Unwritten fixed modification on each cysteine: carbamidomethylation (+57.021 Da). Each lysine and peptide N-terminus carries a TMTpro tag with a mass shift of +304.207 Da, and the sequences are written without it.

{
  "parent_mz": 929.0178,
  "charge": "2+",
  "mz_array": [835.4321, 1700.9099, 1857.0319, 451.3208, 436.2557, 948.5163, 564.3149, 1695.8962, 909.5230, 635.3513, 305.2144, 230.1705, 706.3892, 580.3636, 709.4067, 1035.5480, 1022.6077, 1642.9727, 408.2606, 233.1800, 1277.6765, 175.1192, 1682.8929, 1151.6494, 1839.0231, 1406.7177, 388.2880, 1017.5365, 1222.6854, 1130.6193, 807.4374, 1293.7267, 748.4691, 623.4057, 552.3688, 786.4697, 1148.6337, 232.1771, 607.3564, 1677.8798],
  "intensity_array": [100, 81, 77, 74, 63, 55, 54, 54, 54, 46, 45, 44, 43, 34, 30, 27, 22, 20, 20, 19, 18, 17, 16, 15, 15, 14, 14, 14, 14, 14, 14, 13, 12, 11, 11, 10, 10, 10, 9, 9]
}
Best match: MQAAEISLEEK
Conf.: 99%
Molecular formula: C68[13C]14H139N15[15N]4O26S; Monoisotopic mass: 1856.0210 Da; Precursor error: +0.0 ppm; Matched intensity: 72%; Backbone bonds with an ion: 10 of 10; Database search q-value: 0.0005; Source protein: Myocardial zonula adherens protein (MYZAP, P0CAP1); Protein positions: 285-295; Protein's organism: Homo sapiens; Order not shown by the fragments: none
Ions assigned: cleaved tag (305.2144); a1 (408.2606); b1 (436.2557); y1 (451.3208); b2 (564.3149); y2 (580.3636); a3 (607.3564); b3 (635.3513); b4 (706.3892); y3 (709.4067); a5 (807.4374); b5 (835.4321); y5 (909.5230); b6 (948.5163); b7-H2O (1017.5365); y6 (1022.6077); b7 (1035.5480); b8-H2O (1130.6193); b8 (1148.6337); y7 (1151.6494); y8 (1222.6854); b9 (1277.6765); y9 (1293.7267); b10 (1406.7177); prec (1857.0319)

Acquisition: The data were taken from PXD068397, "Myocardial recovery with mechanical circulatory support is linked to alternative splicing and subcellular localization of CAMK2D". The sample was taken from Homo sapiens. The digesting enzyme was trypsin. The measurements were made on Q Exactive HF-X. Fragments with a clear isotope pattern were recalculated as singly charged ions.